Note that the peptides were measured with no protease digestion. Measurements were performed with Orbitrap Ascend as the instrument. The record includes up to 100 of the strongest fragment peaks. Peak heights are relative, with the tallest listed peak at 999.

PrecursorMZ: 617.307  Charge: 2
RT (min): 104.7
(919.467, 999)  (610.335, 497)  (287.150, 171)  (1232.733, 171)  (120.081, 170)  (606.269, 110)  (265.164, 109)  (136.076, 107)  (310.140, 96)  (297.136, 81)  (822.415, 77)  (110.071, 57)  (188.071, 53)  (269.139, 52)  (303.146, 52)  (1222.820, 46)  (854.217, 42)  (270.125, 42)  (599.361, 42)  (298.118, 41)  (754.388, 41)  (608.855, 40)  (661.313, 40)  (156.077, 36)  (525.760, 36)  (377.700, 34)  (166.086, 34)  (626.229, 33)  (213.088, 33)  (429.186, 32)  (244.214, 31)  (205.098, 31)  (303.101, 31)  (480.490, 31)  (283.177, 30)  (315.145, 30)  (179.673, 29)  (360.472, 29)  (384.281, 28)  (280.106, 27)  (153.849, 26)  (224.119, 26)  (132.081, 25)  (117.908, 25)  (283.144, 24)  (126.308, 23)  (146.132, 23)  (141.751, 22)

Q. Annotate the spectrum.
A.
- immonium H, 110.071
- immonium F, 120.081
- y1, 166.086
- int. PD, 213.088
- a2, 287.150
- b2-H2O, 297.136
- b2-NH3, 298.118
- y2, 303.146
- int. PPD, 310.140
- b2, 315.145
- b9-H2O 2+, 525.760
- b5-H2O, 606.269
- y5, 610.335
- y7, 822.415
- y8, 919.467

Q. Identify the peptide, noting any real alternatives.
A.
1. QWPPDPPLHF (prob. 99%)

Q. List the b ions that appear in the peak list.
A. b2.

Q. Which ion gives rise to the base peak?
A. The signal at m/z 919.467 corresponds to y8, namely the last 8 residues (PPDPPLHF), charge 1+.